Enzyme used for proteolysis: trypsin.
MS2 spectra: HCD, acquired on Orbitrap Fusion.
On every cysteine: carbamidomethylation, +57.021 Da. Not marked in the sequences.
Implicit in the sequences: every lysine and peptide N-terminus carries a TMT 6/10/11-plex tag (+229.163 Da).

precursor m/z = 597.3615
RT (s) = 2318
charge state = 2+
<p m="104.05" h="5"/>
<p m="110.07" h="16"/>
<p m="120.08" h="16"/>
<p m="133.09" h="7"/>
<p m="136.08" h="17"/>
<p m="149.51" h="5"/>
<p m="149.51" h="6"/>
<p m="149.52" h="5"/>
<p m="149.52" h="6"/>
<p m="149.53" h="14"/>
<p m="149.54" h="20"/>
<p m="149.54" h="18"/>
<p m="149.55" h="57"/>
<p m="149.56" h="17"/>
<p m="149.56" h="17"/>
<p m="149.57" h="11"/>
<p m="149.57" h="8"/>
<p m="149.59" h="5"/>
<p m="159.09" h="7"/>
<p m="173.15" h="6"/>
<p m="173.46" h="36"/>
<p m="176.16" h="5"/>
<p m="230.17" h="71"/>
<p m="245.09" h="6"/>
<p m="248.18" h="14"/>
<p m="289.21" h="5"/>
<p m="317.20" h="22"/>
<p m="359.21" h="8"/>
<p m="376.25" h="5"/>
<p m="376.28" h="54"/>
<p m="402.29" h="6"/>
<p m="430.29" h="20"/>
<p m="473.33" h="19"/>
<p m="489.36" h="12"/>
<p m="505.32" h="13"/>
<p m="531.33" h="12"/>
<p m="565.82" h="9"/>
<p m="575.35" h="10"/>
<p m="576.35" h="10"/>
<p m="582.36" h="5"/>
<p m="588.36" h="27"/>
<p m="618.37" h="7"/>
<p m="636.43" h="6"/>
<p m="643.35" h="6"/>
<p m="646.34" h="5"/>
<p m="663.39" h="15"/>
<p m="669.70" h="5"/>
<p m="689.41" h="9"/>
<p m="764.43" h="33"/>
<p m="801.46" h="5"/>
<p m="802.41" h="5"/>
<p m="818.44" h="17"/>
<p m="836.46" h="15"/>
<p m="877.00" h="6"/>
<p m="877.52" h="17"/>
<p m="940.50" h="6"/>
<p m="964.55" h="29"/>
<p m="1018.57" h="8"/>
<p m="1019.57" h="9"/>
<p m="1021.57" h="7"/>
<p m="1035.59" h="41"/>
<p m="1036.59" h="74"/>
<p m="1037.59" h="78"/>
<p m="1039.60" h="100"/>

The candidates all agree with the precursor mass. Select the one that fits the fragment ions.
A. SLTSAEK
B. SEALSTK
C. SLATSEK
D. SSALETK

Option A, SLTSAEK. Count of matched b and y ions: 12 for A, 4 for B, 8 for C and 5 for D.

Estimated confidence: 99%
What each peak is: 376.28 -> y1 +K; 505.32 -> y2 +E; 576.35 -> y3 +A; 663.39 -> y4 +S; 764.43 -> y5 +T; 877.52 -> y6 +L; 317.20 -> b1 +S; 430.29 -> b2 +L; 531.33 -> b3 +T; 618.37 -> b4 +S; 689.41 -> b5 +A; 818.44 -> b6 +E; 289.21 -> a1; 402.29 -> a2; 588.36 -> parent-H2O++; 230.17 -> cleaved tag